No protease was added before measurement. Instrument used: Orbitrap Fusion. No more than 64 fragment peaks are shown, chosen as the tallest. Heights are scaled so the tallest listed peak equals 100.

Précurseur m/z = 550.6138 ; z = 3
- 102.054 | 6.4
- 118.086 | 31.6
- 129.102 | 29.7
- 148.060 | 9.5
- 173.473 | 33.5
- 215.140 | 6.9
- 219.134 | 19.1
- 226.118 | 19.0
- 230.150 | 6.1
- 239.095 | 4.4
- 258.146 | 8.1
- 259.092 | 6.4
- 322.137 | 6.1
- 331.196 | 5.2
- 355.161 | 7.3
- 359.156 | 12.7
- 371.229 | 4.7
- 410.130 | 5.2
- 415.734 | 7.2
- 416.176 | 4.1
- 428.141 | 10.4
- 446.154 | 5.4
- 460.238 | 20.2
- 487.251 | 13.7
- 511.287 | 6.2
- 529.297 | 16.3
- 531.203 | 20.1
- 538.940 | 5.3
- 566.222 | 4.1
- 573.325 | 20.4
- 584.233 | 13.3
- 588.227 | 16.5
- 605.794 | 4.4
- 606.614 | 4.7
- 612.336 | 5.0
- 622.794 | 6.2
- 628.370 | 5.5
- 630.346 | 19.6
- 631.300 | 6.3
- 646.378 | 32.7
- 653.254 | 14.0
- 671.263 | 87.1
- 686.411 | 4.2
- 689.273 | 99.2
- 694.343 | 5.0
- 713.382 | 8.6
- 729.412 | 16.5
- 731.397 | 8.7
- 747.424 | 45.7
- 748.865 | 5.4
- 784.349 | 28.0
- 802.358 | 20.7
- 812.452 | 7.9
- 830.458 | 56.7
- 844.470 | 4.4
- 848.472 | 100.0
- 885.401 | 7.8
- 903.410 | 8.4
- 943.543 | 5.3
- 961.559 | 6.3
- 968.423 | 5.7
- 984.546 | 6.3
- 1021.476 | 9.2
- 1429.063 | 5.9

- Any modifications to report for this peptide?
  No, none to report.

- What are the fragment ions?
  imm(E) = 102.054, y1 = 118.086, int. TI = 215.140, y2 = 219.134, b2-H2O = 226.118, int. TK = 230.150, y3-H2O = 258.146, int. TTK = 331.196, b3 = 359.156, y4-H2O = 371.229, y8-H2O++ = 415.734, b4 = 416.176, int. TTKE = 460.238, b5 = 531.203, b6 = 588.227, y6-H2O = 628.370, b12++ = 631.300, y6 = 646.378, b7-H2O = 671.263, b7 = 689.273, y7-H2O = 729.412, y7 = 747.424, b8-H2O = 784.349, b8 = 802.358, y8-H2O = 830.458, y8 = 848.472, b9-H2O = 885.401, b9 = 903.410, y9-H2O = 943.543, y9 = 961.559

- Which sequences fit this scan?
  1. DKDGDGTITTKELGTV, high, 99%